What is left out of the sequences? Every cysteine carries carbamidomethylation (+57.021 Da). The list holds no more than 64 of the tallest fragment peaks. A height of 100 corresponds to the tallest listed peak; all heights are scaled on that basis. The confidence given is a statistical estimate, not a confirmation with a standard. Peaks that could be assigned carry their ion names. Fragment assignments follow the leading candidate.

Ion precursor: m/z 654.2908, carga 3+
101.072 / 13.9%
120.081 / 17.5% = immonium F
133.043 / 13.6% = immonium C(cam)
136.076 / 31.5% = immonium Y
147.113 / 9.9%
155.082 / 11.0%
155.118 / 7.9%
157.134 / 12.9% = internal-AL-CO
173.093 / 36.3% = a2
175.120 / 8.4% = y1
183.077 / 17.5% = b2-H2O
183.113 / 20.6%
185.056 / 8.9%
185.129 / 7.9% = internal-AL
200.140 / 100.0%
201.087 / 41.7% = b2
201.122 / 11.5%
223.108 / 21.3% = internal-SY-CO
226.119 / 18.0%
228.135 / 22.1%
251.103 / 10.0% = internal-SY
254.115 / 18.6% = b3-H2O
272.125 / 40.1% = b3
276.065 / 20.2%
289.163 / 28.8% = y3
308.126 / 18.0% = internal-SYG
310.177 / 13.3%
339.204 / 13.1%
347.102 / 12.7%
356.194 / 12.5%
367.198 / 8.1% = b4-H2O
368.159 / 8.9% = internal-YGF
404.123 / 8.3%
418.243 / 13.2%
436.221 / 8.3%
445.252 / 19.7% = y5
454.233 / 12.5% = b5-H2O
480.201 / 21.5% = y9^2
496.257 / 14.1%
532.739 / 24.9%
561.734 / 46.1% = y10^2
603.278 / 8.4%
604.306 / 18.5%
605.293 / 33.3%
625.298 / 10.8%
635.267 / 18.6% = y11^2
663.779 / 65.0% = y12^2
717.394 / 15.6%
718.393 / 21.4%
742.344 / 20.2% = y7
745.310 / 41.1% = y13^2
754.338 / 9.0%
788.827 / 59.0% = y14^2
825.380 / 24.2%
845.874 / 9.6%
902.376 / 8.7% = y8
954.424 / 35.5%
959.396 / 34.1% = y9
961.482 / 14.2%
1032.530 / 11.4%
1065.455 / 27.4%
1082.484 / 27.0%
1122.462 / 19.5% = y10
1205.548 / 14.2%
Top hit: EAALSYGFYGCHCGVGGR
Estimated probability: 99%
Calculated monoisotopic mass: 1959.8356 Da
Matched intensity: 52%
Bond coverage: 13 of 17
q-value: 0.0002
Source protein: Phospholipase A2, membrane associated (PLA2G2A, P14555)
Location: 36-53
Protein's organism: Homo sapiens
Residues the ladder does not order: E1-A2, H12-C13, G14-V15

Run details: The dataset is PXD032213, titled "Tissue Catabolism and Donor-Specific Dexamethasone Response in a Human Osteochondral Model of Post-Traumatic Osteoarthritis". Species sampled: Homo sapiens. Conditions of this sample: material: articular cartilage; clinical group: normal (Collins grade 0-1); treatment: no treatment; time: 21 days culture; medium: low-glucose phenol red-free DMEM. Cleaved with trypsin. Fragmentation: HCD; instrument: Q Exactive HF-X.